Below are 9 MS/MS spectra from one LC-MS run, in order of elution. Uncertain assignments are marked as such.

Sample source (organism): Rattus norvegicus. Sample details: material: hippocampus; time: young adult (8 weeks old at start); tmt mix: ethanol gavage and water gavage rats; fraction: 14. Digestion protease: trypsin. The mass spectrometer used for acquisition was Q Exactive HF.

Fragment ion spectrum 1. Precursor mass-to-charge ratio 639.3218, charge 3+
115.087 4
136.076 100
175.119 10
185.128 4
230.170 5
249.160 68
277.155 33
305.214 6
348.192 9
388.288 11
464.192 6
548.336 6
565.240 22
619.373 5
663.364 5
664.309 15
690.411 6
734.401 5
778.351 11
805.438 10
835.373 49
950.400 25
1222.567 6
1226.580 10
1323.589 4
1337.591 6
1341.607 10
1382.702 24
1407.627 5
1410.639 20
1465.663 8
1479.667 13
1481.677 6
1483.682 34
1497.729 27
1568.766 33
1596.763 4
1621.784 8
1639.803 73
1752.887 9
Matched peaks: y1 +R = 175.119, y3 +C[Carbamidomethyl]E = 464.192, y4 +T = 565.240, y5 +V = 664.309, y6 +N = 778.351, y7 +G = 835.373, y8 +D = 950.400, y9 +K[TMTpro] = 1382.702, y10 +D = 1497.729, y11 +A = 1568.766, y12 +A = 1639.803, y13 +L = 1752.887, b2 +YL = 277.155, b3 +A = 348.192, y12-H2O = 1621.784, a2 = 249.160, int LA = 185.128, int DK[TMTpro] = 548.336, int ADK[TMTpro] = 619.373, int DK[TMTpro]D = 663.364, int AADK[TMTpro] = 690.411, int ADK[TMTpro]D = 734.401, immonium Y = 136.076, intact tag = 305.214
Rank 1: YLAADK[TMTpro]DGNVTC[Carbamidomethyl]ER
Conf.: 99%

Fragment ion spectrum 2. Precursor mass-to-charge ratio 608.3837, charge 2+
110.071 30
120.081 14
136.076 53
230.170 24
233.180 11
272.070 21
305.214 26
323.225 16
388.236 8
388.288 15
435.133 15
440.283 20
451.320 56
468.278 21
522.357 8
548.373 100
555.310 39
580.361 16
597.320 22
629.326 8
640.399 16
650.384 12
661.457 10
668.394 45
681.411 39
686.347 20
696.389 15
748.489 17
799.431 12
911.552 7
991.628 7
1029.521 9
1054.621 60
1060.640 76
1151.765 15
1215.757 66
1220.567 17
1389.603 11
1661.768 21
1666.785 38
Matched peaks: y1 +K[TMTpro] = 451.320, y2 +P = 548.373, y3 +I = 661.457, b5 = 555.310, b6 +I = 668.394, b6-H2O = 650.384, a6 = 640.399, prec = 1215.757, intact tag = 305.214
Rank 1: GARRNIPK[TMTpro]
Conf.: 50%

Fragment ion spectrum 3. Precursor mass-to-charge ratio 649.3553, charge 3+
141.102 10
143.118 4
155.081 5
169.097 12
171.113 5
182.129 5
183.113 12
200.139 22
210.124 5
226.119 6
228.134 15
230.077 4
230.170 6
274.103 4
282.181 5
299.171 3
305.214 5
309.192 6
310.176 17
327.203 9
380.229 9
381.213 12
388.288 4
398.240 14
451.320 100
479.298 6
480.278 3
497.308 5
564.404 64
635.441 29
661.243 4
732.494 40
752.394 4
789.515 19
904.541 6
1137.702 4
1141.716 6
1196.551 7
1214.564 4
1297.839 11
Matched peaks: y1 +K[TMTpro] = 451.320, y2 +L = 564.404, y3 +A = 635.441, y4 +P = 732.494, y5 +G = 789.515, y6 +D = 904.541, b2 +QV = 228.134, b3 +V = 327.203, b4 +A = 398.240, b5 +V = 497.308, b13 = 1214.564, b2-H2O = 210.124, b3-H2O = 309.192, b3-NH3 = 310.176, b4-H2O = 380.229, b4-NH3 = 381.213, b5-H2O = 479.298, b5-NH3 = 480.278, b8-H2O = 752.394, b13-H2O = 1196.551, a2 = 200.139, int PA-CO = 141.102, int VA-CO = 143.118, int GP = 155.081, int PA = 169.097, int VA = 171.113, int GPA = 226.119, int ND = 230.077, int TGD = 274.103, int PAL = 282.181, intact tag = 305.214
Rank 1: QVVAVTGDGTNDGPALK[TMTpro]
Conf.: 99%

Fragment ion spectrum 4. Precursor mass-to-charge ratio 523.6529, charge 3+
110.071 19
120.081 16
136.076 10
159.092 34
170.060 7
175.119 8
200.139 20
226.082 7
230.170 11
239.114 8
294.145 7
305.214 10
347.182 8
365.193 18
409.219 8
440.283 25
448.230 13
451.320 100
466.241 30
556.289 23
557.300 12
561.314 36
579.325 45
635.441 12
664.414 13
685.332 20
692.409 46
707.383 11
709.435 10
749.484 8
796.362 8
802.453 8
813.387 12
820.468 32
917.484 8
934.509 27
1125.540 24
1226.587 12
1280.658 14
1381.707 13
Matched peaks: y1 +K[TMTpro] = 451.320, y3 +LA = 635.441, y4 +N = 749.484, b3 +NIH = 365.193, b4 +T = 466.241, b5 +L = 579.325, b6 +L = 692.409, b7 +Q = 820.468, b8 +N = 934.509, b3-H2O = 347.182, b4-H2O = 448.230, b5-H2O = 561.314, b7-H2O = 802.453, b8-NH3 = 917.484, a2 = 200.139, a6 = 664.414, int HT = 239.114, immonium H = 110.071, intact tag = 305.214
Rank 1: NIHTLLQNLAK[TMTpro]
Conf.: 99%

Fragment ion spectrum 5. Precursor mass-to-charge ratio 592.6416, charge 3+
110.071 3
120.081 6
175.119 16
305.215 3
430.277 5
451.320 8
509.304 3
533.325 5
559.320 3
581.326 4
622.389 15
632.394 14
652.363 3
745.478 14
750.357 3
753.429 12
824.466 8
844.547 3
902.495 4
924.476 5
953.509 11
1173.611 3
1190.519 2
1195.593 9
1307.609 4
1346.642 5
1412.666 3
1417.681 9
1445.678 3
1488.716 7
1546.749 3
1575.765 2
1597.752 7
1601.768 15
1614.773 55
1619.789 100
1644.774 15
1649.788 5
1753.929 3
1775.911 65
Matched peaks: y1 +R = 175.119, y4 +AAL = 430.277, y5 +E = 559.320, y8 +TLE = 902.495, y11 +AAE[Cation:Na] = 1195.593, b2 +[TMTpro]-FE = 581.326, b3 +A = 652.363, b9 = 1346.642, b10 +A = 1417.681, b11 +A = 1488.716, y12-NH3 = 1307.609, prec = 1775.911, immonium F = 120.081, intact tag = 305.215
Rank 1: [TMTpro]-FEAAETLEEAALR + a sodium ion in place of a proton (+21.982 Da) (site open)
Conf.: 90%

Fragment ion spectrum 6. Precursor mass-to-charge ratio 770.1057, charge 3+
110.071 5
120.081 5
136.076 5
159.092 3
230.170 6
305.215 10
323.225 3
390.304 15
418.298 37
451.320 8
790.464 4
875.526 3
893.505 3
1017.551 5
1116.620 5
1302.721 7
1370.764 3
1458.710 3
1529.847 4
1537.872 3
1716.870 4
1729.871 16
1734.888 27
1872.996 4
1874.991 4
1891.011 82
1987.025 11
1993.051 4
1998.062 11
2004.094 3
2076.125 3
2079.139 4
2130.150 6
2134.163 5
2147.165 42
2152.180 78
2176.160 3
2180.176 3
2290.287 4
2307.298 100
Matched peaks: y1 +K[TMTpro] = 451.320, y7 = 1017.551, y8 +V = 1116.620, y10 +SV = 1302.721, y12 +NI = 1529.847, y15 +PTY = 1891.011, b1 +[TMTpro]-I = 418.298, b5 = 893.505, y15-H2O = 1872.996, a1 = 390.304, immonium Y = 136.076, intact tag = 305.215
Rank 1: [TMTpro]-IPTYNISVVGLSGTEK[TMTpro] with a sodium ion in place of a proton (+21.982 Da); the site is not settled
Conf.: 40%

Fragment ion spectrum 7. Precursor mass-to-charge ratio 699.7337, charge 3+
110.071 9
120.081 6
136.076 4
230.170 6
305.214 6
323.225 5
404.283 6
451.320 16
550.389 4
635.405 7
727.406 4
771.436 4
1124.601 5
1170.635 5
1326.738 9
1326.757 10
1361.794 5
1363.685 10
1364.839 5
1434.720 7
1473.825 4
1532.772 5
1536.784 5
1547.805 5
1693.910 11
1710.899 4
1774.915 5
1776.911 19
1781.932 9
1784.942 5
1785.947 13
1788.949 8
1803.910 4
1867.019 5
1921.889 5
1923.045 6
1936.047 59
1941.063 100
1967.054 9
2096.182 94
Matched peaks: y1 +K[TMTpro] = 451.320, y2 +V = 550.389, y10 = 1326.757, y11 +F = 1473.825, y13 +GY = 1693.910, b1 +[TMTpro]-V = 404.283, b4 +GYF = 771.436, b10 = 1363.685, b11 +A = 1434.720, b12 +I = 1547.805, immonium F = 120.081, immonium Y = 136.076, intact tag = 305.214
Rank 1: [TMTpro]-VGYFPSSLGEAIVK[TMTpro] with a sodium ion in place of a proton (+21.982 Da) (unlocalised)
Conf.: 90%

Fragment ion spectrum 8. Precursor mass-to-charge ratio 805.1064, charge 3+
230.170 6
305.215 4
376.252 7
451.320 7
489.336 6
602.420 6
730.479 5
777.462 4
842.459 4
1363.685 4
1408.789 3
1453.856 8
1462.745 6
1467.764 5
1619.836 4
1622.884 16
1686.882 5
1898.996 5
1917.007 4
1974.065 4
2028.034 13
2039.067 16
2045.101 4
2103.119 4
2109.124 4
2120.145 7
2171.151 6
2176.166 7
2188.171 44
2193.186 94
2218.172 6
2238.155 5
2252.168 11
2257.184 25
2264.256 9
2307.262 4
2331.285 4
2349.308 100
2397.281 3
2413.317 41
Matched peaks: y1 +K[TMTpro] = 451.320, b1 +[TMTpro]-A = 376.252, b2 +L = 489.336, b3 +L = 602.420, b4 +Q = 730.479, b12 = 1686.882, y11-CH4SO = 1619.836, y14-CH4SO = 1974.065, b12-CH4SO = 1622.884, b14-CH4SO = 1898.996, prec = 2413.317, intact tag = 305.215
Rank 1: [TMTpro]-ALLQM[Oxidation]VQQFAVDFEK[TMTpro] with a sodium ion in place of a proton (+21.982 Da) (unlocalised)
Conf.: 40%

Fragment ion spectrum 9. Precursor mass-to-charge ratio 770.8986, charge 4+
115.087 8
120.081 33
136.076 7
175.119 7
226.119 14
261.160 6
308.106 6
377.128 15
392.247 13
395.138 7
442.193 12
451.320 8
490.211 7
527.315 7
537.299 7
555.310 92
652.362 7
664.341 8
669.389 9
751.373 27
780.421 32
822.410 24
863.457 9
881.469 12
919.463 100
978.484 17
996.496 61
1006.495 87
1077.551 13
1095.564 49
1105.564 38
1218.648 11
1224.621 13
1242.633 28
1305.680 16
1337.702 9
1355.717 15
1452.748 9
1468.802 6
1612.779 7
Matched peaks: y1 +R = 175.119, y5 = 664.341, y6 +S = 751.373, y7 +A = 822.410, y8 +P = 919.463, y9 +S = 1006.495, y10 +V = 1105.564, y11 +L = 1218.648, y12 +S = 1305.680, y13 +F = 1452.748, y14 +C[Carbamidomethyl] = 1612.779, b1 +[TMTpro]-S = 392.247, b2 +Y = 555.310, b3 +P = 652.362, b4 +Q = 780.421, b5 +T = 881.469, b6 +D = 996.496, b7 +V = 1095.564, b8 +F = 1242.633, b9 +L = 1355.717, b10 +I = 1468.802, b2-H2O = 537.299, b5-H2O = 863.457, b6-H2O = 978.484, b7-H2O = 1077.551, b8-H2O = 1224.621, b9-H2O = 1337.702, a2 = 527.315, int PQ = 226.119, int FL = 261.160, int C[Carbamidomethyl]F = 308.106, int C[Carbamidomethyl]FS-H2O = 377.128, int C[Carbamidomethyl]FS = 395.138, int PQTD = 442.193, immonium F = 120.081, immonium Y = 136.076
Rank 1: [TMTpro]-SYPQTDVFLIC[Carbamidomethyl]FSLVSPASFENVR
Conf.: 99%